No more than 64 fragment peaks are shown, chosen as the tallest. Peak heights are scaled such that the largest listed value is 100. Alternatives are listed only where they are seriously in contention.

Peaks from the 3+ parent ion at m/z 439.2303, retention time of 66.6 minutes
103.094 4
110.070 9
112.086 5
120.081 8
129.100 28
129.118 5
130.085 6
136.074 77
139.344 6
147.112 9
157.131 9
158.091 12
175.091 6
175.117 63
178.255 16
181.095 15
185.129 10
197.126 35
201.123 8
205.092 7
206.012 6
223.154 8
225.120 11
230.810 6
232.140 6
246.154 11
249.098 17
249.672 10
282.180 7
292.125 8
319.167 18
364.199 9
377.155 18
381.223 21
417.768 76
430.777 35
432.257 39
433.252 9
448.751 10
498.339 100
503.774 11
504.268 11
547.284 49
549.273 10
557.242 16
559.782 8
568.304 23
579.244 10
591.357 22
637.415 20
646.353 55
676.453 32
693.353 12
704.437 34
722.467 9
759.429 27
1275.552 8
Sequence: YQQHIVDLSGR (99%)
Mods: none
Elemental formula: C57H90N18O18
Calculated monoisotopic mass: 1314.6680 Da
Intensity explained: 39%
Fragment annotation:
103.094 4 ?
110.070 9 imm(H)
112.086 5 imm(R-NH3)
120.081 8 ?
129.100 28 ?
129.118 5 ?
130.085 6 ?
136.074 77 imm(Y)
139.344 6 ?
147.112 9 ?
157.131 9 ?
158.091 12 y1-NH3
175.091 6 ?
175.117 63 y1
178.255 16 ?
181.095 15 ?
185.129 10 ?
197.126 35 ?
201.123 8 ?
205.092 7 ?
206.012 6 ?
223.154 8 ?
225.120 11 ?
230.810 6 ?
232.140 6 y2
246.154 11 ?
249.098 17 ?
249.672 10 ?
282.180 7 ?
292.125 8 b2
319.167 18 y3
364.199 9 ?
377.155 18 ?
381.223 21 ?
417.768 76 ?
430.777 35 ?
432.257 39 y4
433.252 9 ?
448.751 10 y8^2+
498.339 100 ?
503.774 11 y9-H2O^2+
504.268 11 y9-NH3^2+
547.284 49 y5
549.273 10 ?
557.242 16 b4
559.782 8 ?
568.304 23 y10-NH3^2+
579.244 10 ?
591.357 22 ?
637.415 20 ?
646.353 55 y6
676.453 32 ?
693.353 12 ?
704.437 34 ?
722.467 9 ?
759.429 27 y7
1275.552 8 ?

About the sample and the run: The enzyme used for digestion was trypsin. The experiment used HCD for fragmentation.